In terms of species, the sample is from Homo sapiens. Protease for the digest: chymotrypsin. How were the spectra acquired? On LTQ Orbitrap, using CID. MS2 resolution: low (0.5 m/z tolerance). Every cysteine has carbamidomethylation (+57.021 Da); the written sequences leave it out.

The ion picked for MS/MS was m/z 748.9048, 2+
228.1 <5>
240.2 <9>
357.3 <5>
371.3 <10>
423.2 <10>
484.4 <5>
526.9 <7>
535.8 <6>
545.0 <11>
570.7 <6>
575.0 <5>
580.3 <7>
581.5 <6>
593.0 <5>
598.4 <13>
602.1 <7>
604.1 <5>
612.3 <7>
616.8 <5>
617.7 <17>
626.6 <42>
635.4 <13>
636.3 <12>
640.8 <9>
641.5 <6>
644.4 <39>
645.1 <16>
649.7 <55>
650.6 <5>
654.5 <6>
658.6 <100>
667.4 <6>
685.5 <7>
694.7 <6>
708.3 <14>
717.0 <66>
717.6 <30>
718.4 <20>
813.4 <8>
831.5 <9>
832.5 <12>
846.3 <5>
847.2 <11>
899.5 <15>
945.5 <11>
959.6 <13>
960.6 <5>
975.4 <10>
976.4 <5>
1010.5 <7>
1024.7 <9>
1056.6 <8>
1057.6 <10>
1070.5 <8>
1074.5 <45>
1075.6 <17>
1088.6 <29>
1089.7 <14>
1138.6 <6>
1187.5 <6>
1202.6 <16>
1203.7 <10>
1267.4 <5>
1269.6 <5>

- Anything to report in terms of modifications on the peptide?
  Yes, namely oxidation on M7.

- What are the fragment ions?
  * 228.1 = b2
* 357.3 = b3
* 423.2 = y3
* 580.3 = b5-H2O
* 598.4 = b5
* 626.6 = y10-H2O++
* 635.4 = y10++
* 658.6 = b11++
* 667.4 = b6-H2O
* 685.5 = b6
* 832.5 = b7
* 899.5 = y7
* 945.5 = b8
* 1056.6 = b9-H2O
* 1057.6 = b9-NH3
* 1074.5 = b9
* 1075.6 = b9 isotope
* 1202.6 = b10
* 1203.7 = b10 isotope
* 1269.6 = y10

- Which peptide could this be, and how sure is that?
  NIEKISM(ox)LEKIY (high, 99%)